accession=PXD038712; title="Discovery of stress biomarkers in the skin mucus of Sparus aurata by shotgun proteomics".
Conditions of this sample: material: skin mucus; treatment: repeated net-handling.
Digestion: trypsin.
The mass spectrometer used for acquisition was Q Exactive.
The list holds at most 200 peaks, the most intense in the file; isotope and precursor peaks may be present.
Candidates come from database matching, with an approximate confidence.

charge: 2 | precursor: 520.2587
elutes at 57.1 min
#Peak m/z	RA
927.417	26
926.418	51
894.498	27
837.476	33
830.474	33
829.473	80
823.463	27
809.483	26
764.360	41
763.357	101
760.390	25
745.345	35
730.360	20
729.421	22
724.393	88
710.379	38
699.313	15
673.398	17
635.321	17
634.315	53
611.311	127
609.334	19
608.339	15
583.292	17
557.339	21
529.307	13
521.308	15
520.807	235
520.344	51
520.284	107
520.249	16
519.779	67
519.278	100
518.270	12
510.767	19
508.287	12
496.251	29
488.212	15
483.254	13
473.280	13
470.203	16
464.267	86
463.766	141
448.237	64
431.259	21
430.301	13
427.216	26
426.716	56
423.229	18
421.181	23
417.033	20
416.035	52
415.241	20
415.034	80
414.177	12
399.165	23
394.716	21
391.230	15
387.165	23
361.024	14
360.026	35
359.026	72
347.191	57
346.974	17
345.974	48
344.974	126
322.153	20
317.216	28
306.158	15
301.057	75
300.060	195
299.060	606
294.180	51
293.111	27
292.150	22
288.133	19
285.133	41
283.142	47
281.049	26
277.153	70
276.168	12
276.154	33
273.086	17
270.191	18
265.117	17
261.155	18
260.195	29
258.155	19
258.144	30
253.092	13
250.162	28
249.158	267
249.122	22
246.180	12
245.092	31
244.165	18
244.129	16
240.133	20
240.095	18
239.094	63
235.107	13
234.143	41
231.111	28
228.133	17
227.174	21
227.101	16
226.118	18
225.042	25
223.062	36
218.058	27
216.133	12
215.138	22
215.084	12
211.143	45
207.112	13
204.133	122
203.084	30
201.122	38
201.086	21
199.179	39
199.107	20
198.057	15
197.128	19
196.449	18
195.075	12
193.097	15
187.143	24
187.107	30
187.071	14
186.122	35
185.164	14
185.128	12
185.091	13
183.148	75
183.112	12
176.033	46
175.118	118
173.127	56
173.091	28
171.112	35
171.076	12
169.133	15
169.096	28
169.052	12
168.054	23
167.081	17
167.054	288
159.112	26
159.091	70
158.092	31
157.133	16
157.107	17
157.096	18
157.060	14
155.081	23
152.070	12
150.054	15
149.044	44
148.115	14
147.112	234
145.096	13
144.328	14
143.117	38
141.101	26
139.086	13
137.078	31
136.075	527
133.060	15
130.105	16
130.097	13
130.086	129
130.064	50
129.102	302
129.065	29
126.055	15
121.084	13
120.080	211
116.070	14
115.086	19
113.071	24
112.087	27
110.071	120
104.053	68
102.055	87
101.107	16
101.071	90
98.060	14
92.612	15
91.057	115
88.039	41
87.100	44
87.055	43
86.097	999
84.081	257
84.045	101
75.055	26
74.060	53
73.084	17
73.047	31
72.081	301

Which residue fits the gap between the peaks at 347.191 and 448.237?
The match is threonine (T): gap 101.046, residue mass 101.048.

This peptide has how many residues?
Residues: 8.

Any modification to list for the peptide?
No, nothing to report.

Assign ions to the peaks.
147.112,y1 +K
276.154,y2 +E
347.191,y3 +A
448.237,y4 +T
634.315,y5 +W
763.357,y6 +E
926.418,y7 +Y
277.153,b2 +LY
129.102,y1-H2O
130.086,y1-NH3
258.144,y2-H2O
745.345,y6-H2O
249.158,a2
488.212,int EWTA
74.060,imm. T
84.045,imm. E-H2O
84.081,imm. K-NH3
86.097,imm. L/I
101.107,imm. K
102.055,imm. E
136.075,imm. Y
159.091,imm. W
87.100,imm. L/I iso1
137.078,imm. Y iso1
148.115,y1 iso1
250.162,a2 iso1
635.321,y5 iso1
764.360,y6 iso1
927.417,y7 iso1

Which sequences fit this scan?
LYEWTAEK 99%

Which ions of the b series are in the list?
b2.